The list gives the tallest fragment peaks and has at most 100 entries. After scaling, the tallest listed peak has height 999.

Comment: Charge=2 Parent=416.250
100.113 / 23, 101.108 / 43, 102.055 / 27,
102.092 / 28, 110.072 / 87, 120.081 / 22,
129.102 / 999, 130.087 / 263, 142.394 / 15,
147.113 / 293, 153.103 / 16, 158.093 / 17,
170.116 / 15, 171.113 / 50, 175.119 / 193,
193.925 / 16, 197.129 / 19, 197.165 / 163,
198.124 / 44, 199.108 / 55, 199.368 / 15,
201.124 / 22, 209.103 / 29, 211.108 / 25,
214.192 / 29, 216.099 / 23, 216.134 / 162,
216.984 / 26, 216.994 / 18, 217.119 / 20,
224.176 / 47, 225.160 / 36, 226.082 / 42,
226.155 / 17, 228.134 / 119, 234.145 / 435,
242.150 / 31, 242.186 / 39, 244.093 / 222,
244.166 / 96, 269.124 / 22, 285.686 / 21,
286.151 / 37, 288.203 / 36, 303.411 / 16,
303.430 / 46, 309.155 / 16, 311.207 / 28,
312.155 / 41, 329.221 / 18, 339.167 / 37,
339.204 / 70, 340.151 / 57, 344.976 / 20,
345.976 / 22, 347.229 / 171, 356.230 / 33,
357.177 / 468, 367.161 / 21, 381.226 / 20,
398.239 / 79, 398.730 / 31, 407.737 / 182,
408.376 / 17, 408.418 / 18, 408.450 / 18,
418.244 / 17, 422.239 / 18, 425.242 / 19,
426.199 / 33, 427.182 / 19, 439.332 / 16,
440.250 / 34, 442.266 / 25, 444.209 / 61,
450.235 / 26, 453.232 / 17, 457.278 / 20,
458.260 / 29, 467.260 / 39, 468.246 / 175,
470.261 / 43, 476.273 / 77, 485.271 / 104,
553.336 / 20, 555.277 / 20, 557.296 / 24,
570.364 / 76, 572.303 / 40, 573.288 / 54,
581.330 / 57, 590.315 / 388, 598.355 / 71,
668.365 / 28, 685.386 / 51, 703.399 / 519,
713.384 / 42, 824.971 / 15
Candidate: KLNEISK (confident)
Elemental formula: C36H66N10O12
Theoretical neutral mass: 830.4862 Da
Matched intensity: 74%
Bonds covered: 6 of 6
Neutral mass: 830.485 Da
Fragment assignments:
129.10  y1-H2O
703.40  y6
357.18  internal LNE
234.15  y2
590.32  y5
147.11  y1
130.09  y1-NH3
244.09  internal NE
407.74  p-NH3++
468.25  b4-NH3
347.23  y3
216.13  y2-H2O
228.13  internal LN
485.27  b4
476.27  y4
570.36  a5
598.36  b5
339.20  b3-NH3
444.21  internal NEIS
581.33  b5-NH3
573.29  y5-NH3
685.39  b6
224.18  b2-H2O
101.11  a1
470.26  internal LNEI
226.08  internal NE-H2O
572.30  y5-H2O
467.26  b4-H2O
242.19  b2
339.17  internal LNE-H2O
225.16  b2-NH3
356.23  b3
458.26  y4-H2O
214.19  a2
668.37  b6-NH3
102.06  imm E
216.10  internal NE-CO
201.12  internal IS
457.28  a4
217.12  y2-NH3
329.22  y3-H2O

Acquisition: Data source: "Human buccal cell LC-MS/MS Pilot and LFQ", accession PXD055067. The sample is from Homo sapiens. TRIzol protein extraction from buccal cells, buffer exchange to ammonium bicarbonate, ethyl acetate detergent removal, Lys-C/trypsin digestion; nanoLC C18 EasySpray 2 h gradient, Q Exactive HF-X top20 DDA, label-free quantification. Conditions of this sample: material: buccal epithelial cells; clinical group: healthy control. Protease: trypsin. Spectra were acquired by HCD fragmentation; the instrument was Q Exactive HF-X.